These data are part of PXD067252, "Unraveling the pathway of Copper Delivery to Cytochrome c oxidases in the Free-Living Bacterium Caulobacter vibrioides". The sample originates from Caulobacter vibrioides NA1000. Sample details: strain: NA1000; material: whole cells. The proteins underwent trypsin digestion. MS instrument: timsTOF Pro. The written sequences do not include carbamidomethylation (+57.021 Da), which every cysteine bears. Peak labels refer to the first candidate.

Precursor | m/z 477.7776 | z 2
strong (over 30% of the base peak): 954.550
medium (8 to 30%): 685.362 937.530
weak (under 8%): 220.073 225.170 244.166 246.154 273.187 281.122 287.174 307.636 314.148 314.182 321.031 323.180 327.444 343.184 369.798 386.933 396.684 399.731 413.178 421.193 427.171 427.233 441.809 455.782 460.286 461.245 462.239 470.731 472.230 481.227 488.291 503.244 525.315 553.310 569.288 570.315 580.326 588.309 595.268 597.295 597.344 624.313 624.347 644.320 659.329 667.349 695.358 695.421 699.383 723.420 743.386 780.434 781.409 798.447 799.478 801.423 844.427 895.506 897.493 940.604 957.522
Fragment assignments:
m/z 588.309: y(6)
m/z 685.362: y(7)
m/z 343.184: y(7)++
m/z 798.447: y(8)
m/z 399.731: y(8)++
m/z 553.310: b(5)
m/z 624.347: b(6)
m/z 723.420: b(7)
m/z 780.434: b(8)
m/z 314.182: y(3)-NH3
m/z 667.349: y(7)-H2O
m/z 781.409: y(8)-NH3
m/z 525.315: a(5)
m/z 695.421: a(7)
m/z 954.550: parent
Peptide: RLPGEAVGR, 99%
Elemental formula: C40H71N15O12
Theoretical neutral mass: 953.5407 Da
Precursor mass error: -0.0 ppm
Explained intensity: 64%
Cleavages seen: 7 of 8
Source protein: DNA replication and repair protein RecF (recF, B8GXP9)
Protein's organism: Caulobacter vibrioides
Observed mass: 953.541 Da